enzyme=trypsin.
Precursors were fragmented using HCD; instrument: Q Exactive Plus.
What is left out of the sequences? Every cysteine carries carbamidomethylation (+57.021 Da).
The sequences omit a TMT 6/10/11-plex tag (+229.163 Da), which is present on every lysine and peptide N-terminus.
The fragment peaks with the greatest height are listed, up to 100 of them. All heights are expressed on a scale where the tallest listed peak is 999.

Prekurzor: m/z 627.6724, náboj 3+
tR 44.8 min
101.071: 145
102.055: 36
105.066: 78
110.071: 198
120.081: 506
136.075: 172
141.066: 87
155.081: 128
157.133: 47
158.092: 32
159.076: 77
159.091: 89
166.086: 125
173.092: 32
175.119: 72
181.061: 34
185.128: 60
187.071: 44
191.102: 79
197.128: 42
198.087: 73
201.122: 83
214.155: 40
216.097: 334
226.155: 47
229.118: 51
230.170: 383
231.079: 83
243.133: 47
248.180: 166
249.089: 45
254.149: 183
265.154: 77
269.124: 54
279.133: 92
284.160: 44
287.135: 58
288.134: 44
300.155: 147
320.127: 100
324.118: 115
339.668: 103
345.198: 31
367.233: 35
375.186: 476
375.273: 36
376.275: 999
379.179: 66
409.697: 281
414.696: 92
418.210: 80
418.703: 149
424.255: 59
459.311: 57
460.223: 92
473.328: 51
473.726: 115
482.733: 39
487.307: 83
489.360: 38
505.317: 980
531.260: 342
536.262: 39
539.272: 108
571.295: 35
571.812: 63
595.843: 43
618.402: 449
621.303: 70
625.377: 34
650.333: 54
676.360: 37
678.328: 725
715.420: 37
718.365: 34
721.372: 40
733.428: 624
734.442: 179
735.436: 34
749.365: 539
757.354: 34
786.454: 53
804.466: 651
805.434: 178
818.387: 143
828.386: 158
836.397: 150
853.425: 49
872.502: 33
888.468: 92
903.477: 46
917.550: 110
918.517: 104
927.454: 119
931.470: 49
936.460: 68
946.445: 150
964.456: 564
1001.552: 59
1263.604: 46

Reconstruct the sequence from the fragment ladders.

The precursor at m/z 627.6724 with charge 3+ has a neutral mass of 1879.995 Da.

y ladder (C-terminus first), start = water + proton (19.018):
y1 376.275: +357.257 = K(+229.16)
y2 505.317: +129.042 = E
y3 618.402: +113.085 = L/I
y4 733.428: +115.026 = D
y5 804.466: +71.038 = A
y6 917.550: +113.084 = L/I
What remains between the final y ion and the whole peptide (MH+)? 963.45 = a gap (residues unknown)

b series | from N-terminus | start H+ (1.007):
b1 345.198: +344.191 = D with the terminal +229.16
b2 460.223: +115.025 = D
b3 531.260: +71.037 = A
b4 678.328: +147.068 = F
b5 749.365: +71.037 = A
b6 836.397: +87.032 = S
b7 964.456: +128.059 = Q
b? 1263.604: +299.148 = a gap that could be L/I + W
From the last b ion up to MH+ less water: 599.39 = a gap (residues unknown)

The matching peptide is DDAFASQIADLEK; 1879.993 Da is its calculated mass. Note that the steps do not separate L from I.

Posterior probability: 99%
Explained peaks:
y1: 376.275
y2: 505.317
y3: 618.402
y4: 733.428
y5: 804.466
y6: 917.550
b1: 345.198
b2: 460.223
b3: 531.260
b4: 678.328
b5: 749.365
b6: 836.397
b7: 964.456
b10: 1263.604
y2-H2O: 487.307
y4-H2O: 715.420
y5-H2O: 786.454
b6-H2O: 818.387
b7-H2O: 946.445
a4: 650.333
a5: 721.372
a7: 936.460
int(AS-H2O): 141.066
int(IA-CO): 157.133
int(AS): 159.076
int(IA): 185.128
int(DA): 187.071
int(SQ-H2O): 198.087
int(DL-CO): 201.122
int(SQ): 216.097
int(DL): 229.118
int(LE): 243.133
int(ASQ-H2O): 269.124
int(ASQ): 287.135
int(IAD): 300.155
immonium Q: 101.071
immonium E: 102.055
immonium F: 120.081
whole tag: 230.170